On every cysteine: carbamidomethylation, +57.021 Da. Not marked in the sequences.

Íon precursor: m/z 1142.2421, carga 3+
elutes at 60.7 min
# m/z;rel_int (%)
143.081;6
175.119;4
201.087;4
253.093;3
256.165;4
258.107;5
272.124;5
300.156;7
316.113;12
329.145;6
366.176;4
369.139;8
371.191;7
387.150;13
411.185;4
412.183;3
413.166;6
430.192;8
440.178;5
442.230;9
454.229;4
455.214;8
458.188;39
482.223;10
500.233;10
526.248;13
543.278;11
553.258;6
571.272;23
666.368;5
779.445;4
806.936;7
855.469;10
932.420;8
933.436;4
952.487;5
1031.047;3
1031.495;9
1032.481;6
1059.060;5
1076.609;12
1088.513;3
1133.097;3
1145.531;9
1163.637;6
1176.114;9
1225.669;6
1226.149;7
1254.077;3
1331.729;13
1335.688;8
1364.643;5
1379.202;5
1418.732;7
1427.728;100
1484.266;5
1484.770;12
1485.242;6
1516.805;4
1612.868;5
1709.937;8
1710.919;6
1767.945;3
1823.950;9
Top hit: AAEDALPSGYVSFGHVGGPPPSPASPSIQYSILR (0.99)
Modifications: none
Calculated monoisotopic mass: 3423.7099 Da
Intensity explained: 65%
Bond coverage: 17 of 33
Protein: Reticulon-1 (RTN1, Q16799)
Protein positions: 422-455
Organism: Homo sapiens
Observed mass: 3423.704 Da
Order not fixed by the main ion series: G9-V11, S12-F13, G14-V16, P20-S22, P23-A24, P26-I28, Q29-L33
Explained peaks: {"143.08": "b2", "175.12": "y1", "201.09": "internal AE", "272.12": "b3", "300.16": "internal DAL", "316.11": "internal AED", "369.14": "b4-H2O", "387.15": "b4", "430.19": "a5", "440.18": "b5-H2O", "458.19": "b5", "543.28": "a6", "553.26": "b6-H2O", "571.27": "b6", "666.37": "y12++", "779.45": "y6", "806.94": "y15++", "855.47": "y16++", "1059.06": "y21++", "1076.61": "y9", "1163.64": "y10", "1176.11": "y23++", "1331.73": "y12", "1335.69": "y26++", "1379.20": "y27++", "1418.73": "y28-H2O++", "1427.73": "y28++", "1484.27": "y29++", "1484.77": "y29++ isotope", "1612.87": "y15", "1823.95": "y18"}

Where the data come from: Organism: Homo sapiens. Which fragmentation method? HCD.